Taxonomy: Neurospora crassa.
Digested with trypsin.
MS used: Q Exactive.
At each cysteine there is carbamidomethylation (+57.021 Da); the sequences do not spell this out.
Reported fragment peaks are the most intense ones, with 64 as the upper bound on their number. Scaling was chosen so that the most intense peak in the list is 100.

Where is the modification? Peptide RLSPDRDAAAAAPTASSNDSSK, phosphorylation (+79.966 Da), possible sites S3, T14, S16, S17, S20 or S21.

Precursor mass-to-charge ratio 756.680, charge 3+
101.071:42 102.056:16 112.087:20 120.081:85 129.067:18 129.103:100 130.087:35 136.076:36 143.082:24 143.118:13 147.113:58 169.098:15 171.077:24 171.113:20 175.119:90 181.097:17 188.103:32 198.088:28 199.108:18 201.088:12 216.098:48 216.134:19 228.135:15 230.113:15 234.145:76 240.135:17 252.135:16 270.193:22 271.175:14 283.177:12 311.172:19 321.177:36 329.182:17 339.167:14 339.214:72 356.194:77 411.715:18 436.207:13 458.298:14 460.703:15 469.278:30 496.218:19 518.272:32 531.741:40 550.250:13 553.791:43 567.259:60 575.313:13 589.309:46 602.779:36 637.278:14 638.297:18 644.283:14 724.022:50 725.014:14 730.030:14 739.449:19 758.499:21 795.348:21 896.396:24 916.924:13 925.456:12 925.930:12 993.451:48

Modification at S3 explains b9++ at 531.741, b10++ at 567.259 and y10+ at 993.451; modification at T14 does not. Modification at S3 explains b9++ at 531.741, b10++ at 567.259 and y10+ at 993.451; modification at S16 does not. Looking at b9++ at 531.741, b10++ at 567.259 and y10+ at 993.451, the match is with S3, not with S17. Site = S3; peptide = RLS(+79.97)PDRDAAAAAPTASSNDSSK.

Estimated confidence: 99%
Peaks accounted for:
m/z 112.087: R-NH3 immonium
m/z 129.103: y1-H2O+
m/z 130.087: y1-NH3+
m/z 143.082: int(AA)
m/z 147.113: y1+
m/z 169.098: int(AP)
m/z 171.113: int(PT-CO)
m/z 181.097: int(PT-H2O)
m/z 199.108: int(PT)
m/z 216.134: y2-H2O+
m/z 234.145: y2+
m/z 240.135: int(AAP)
m/z 270.193: b2+
m/z 311.172: int(AAAP)
m/z 321.177: y3+
m/z 339.214: b3-H3PO4+
m/z 411.715: b7-H3PO4++
m/z 436.207: y4+
m/z 460.703: b7++
m/z 496.218: b8++
m/z 518.272: b10-H3PO4++
m/z 531.741: b9++
m/z 550.250: y5+
m/z 553.791: b11-H3PO4++
m/z 567.259: b10++
m/z 589.309: b12-H3PO4++
m/z 602.779: b11++
m/z 637.278: y6+
m/z 638.297: b12++
m/z 724.022: precursor-H3PO4+++
m/z 795.348: y8+
m/z 896.396: y9+
m/z 916.924: b18++
m/z 993.451: y10+